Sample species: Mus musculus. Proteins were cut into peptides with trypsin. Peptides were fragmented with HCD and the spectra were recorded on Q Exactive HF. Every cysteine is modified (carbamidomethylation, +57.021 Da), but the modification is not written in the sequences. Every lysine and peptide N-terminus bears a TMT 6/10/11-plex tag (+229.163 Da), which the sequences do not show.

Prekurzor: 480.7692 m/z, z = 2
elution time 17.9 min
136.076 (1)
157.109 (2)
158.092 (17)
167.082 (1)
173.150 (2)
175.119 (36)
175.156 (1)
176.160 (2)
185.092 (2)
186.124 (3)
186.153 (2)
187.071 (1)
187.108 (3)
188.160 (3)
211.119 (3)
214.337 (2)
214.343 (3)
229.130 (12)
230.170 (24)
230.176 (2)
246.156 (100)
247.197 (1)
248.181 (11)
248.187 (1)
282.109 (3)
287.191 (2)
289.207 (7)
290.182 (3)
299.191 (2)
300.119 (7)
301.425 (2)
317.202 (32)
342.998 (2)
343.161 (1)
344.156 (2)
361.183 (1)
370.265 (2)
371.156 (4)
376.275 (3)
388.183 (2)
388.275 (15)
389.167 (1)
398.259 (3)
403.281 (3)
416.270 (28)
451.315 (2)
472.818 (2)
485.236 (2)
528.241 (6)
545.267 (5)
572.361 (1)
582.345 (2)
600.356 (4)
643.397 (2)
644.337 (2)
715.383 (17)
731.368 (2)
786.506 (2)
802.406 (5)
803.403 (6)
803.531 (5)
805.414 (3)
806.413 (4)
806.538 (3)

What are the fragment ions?
157.109 y1-H2O; 158.092 y1-NH3; 167.082 int PS-H2O; 175.119 y1; 185.092 int PS; 187.071 int DA; 229.130 y2-NH3; 230.170 intact tag; 246.156 y2; 282.109 int PSD-H2O; 289.207 a1; 300.119 int PSD; 317.202 b1; 344.156 y3-NH3; 361.183 y3; 371.156 int PSDA; 388.275 a2; 398.259 b2-H2O; 416.270 b2; 528.241 y5-NH3; 545.267 y5; 572.361 a4; 582.345 b4-H2O; 600.356 b4; 644.337 y6; 715.383 b5

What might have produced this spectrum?
SVPSDAR, confident

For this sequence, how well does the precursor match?
The expected m/z is 480.7692, making the error -0.1 ppm.

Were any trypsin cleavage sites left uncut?
Count: 0.